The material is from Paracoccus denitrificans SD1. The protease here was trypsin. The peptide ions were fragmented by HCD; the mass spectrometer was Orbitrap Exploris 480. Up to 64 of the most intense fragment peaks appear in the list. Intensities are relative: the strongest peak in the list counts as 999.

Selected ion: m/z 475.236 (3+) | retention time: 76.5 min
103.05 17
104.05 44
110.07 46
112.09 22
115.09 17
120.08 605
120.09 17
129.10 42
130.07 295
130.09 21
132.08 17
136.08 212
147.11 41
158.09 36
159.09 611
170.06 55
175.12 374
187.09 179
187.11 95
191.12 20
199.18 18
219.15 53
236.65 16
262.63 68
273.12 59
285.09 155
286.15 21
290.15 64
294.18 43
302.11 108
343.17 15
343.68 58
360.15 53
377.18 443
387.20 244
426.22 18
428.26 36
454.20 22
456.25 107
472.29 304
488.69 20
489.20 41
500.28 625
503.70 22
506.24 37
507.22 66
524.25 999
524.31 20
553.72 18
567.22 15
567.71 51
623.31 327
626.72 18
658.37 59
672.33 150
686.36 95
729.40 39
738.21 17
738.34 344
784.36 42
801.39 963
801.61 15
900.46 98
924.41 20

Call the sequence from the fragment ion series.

The precursor m/z of 475.236 at charge 3+ translates to a neutral mass of 1422.686 Da.

In the y series, reading runs from the C-terminus and begins at water plus a proton (19.018):
y1 175.12: +156.10 = R
y2 290.15: +115.03 = D
y3 377.18: +87.03 = S
y4 524.25: +147.07 = F
y5 623.31: +99.06 = V
y6 738.34: +115.03 = D
y7 924.41: +186.07 = W
MH+ - last y ion: 499.28 = residues left unassigned

b ladder from the N-terminus, baseline proton = 1.007:
b2 286.15: +285.14 = maybe E + R, or V + W; order not shown
b3 387.20: +101.05 = T
b4 500.28: +113.08 = L/I
b5 686.36: +186.08 = W
b6 801.39: +115.03 = D
b7 900.46: +99.07 = V

Sequence with mass gaps: {285.14}TLWDVFSDR. Any L could be I.

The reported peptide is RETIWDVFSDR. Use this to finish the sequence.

- RE: calculated 285.144, observed 285.14
Its calculated mass is 1422.689 Da, and the precursor gives 1422.686.

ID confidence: 99%
Annotated peaks: y1 (175.12); y2 (290.15); y3 (377.18); y4 (524.25); y4++ (262.63); y5 (623.31); y6 (738.34); y7 (924.41); b2 (286.15); b3 (387.20); b4 (500.28); b5 (686.36); b5++ (343.68); b6 (801.39); b7 (900.46); y1-NH3 (158.09); y2-NH3 (273.12); y3-NH3 (360.15); y4-H2O (506.24); y4-NH3 (507.22); y7-NH3++ (454.20); b6-NH3 (784.36); a4 (472.29); a5 (658.37); internal-WD (302.11); immonium R-NH3 (112.09); immonium F (120.08); immonium W (159.09)